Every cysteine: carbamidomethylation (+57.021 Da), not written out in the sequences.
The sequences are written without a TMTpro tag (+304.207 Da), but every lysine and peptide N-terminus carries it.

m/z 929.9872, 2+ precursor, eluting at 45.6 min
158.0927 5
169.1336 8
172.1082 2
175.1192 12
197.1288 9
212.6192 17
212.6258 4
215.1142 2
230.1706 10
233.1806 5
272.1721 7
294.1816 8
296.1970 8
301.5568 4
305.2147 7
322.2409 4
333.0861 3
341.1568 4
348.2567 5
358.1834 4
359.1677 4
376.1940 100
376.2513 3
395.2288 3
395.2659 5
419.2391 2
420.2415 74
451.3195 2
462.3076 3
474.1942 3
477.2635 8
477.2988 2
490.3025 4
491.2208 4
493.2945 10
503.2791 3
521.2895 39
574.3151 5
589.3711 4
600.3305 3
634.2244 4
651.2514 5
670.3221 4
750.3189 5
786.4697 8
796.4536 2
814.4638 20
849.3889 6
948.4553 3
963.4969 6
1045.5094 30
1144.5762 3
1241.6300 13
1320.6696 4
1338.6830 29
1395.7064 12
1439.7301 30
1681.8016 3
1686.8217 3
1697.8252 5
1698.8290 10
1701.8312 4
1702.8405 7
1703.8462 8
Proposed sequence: DTPPVPVVVCDGSGR
Match confidence: 99%
PTMs: only the fixed ones
Formula: C73[13C]7H132N20[15N]2O26S
Precursor mass error: +1.0 ppm
Share of listed intensity explained: 77%
Protein match: Transient receptor potential cation channel subfamily M member 3 (Trpm3, A0A8I6ALW5)
Protein positions: 378-392
Taxon: Rattus norvegicus
Stretches of unproven order: G12-G14
Marked peaks:
158.0927  y1-NH3+
169.1336  PV-CO internal
175.1192  y1+
197.1288  PV internal
215.1142  y2-NH3+
294.1816  PPV internal
296.1970  VPV internal
305.2147  intact tag
333.0861  CDG internal
358.1834  y4-H2O+
359.1677  y4-NH3+
376.1940  y4+
395.2288  TPPV internal
395.2659  VPVV internal
420.2415  b1+
474.1942  y5-NH3+
490.3025  PPVPV internal
491.2208  y5+
493.2945  a2+
503.2791  b2-H2O+
521.2895  b2+
589.3711  PPVPVV internal
600.3305  b3-H2O+
634.2244  y6-NH3+
651.2514  y6+
670.3221  PVVVCD internal
750.3189  y7+
786.4697  a5+
796.4536  b5-H2O+
814.4638  b5+
849.3889  y8+
948.4553  y9+
1045.5094  y10+
1144.5762  y11+
1241.6300  y12+
1320.6696  y13-H2O+
1338.6830  y13+
1439.7301  y14+

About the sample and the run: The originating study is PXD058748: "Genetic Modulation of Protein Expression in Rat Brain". Organism: Rattus norvegicus. The sample: material: whole brain. Cleaved with trypsin. These are HCD spectra acquired on Orbitrap Fusion.